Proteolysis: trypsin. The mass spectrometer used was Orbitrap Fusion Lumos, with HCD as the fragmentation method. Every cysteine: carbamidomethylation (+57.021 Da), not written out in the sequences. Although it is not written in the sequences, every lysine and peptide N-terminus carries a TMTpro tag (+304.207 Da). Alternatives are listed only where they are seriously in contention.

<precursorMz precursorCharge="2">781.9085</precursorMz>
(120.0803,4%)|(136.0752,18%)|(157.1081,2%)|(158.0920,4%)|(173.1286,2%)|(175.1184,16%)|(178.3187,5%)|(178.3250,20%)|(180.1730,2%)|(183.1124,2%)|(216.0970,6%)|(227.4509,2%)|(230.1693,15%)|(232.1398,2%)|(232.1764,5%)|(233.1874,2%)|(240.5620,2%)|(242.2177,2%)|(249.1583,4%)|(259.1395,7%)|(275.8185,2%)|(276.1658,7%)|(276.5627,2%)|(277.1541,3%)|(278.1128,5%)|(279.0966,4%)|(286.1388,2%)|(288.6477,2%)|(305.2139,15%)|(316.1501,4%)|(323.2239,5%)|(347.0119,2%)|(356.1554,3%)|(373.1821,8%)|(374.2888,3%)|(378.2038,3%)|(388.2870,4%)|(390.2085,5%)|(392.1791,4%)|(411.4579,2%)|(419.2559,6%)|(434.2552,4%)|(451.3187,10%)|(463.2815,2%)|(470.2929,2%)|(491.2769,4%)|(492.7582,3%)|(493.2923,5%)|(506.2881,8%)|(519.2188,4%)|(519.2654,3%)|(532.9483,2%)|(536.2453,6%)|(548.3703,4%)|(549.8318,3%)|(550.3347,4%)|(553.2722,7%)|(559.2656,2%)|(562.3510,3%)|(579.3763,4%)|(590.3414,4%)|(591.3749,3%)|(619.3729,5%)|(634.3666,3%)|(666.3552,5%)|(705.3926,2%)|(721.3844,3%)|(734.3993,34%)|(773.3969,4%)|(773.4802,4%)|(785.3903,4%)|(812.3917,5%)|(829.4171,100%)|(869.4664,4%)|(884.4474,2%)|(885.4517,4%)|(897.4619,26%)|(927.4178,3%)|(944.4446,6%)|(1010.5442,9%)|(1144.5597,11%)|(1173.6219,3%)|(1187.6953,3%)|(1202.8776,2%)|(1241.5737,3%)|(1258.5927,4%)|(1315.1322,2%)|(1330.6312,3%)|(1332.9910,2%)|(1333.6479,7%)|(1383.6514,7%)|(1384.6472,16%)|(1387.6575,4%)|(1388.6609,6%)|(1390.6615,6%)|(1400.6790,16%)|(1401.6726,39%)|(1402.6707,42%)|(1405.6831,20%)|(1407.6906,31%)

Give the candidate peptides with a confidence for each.
NSIDYIYNTR
Confidence: very strong, 99%

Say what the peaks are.
y6 at 829.4171; b4 at 734.3993; b5 at 897.4619; immonium Y at 136.0752; y1 at 175.1184; tag ion at 305.2139; y9 at 1144.5597; b6 at 1010.5442; b2 at 506.2881; y3-NH3 at 373.1821; y2-NH3 at 259.1395; y4 at 553.2722; y2 at 276.1658; y4-NH3 at 536.2453; b1 at 419.2559; int(NT) at 216.0970; y7 at 944.4446; b3 at 619.3729; y3 at 390.2085; y6-NH3 at 812.3917; int(YN) at 278.1128; y5 at 666.3552; precursor-NH3²⁺ at 773.3969; int(DY) at 279.0966; y1-NH3 at 158.0920; int(IDY) at 392.1791; a5 at 869.4664; int(YI-CO) at 249.1583; int(SID) at 316.1501; y7-NH3 at 927.4178; int(YI) at 277.1541; a3 at 591.3749; y1-H2O at 157.1081

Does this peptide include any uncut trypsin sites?
No missed sites.

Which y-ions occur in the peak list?
y1, y2, y3, y4, y5, y6, y7 and y9.

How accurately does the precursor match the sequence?
A theoretical m/z of 781.9103 puts the error at -2.3 ppm.

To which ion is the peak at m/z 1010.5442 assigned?
m/z 1010.5442 is identified as b6, representing the first 6 residues (NSIDYI), charge 1+.